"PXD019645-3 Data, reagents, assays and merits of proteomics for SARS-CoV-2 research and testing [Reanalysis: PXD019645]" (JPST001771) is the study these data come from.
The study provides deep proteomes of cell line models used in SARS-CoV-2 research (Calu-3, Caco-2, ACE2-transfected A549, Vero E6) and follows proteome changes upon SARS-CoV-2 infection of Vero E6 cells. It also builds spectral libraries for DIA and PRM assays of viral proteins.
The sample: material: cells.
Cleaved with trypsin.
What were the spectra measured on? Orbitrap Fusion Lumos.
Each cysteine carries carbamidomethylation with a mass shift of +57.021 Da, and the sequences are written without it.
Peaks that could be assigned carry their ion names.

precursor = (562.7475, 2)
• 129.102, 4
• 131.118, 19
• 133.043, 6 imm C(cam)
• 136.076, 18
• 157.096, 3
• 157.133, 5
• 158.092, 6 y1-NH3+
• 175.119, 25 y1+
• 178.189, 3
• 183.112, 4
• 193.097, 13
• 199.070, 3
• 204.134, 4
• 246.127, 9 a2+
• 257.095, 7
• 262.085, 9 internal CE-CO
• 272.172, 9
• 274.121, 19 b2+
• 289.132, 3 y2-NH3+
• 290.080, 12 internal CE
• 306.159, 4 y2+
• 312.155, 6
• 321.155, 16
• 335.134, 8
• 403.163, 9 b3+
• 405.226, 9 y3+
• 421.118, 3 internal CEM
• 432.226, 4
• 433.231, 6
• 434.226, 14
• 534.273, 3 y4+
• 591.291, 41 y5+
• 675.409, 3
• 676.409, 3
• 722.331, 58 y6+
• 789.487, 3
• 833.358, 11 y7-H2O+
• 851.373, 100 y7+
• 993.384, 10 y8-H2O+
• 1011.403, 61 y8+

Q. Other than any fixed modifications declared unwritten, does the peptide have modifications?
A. No modification to report.

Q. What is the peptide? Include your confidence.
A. ICEMGEVMR [0.99]

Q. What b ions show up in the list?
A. b2 and b3.

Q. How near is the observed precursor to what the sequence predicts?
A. Referenced to the computed m/z of 562.7485, the error is -1.8 ppm.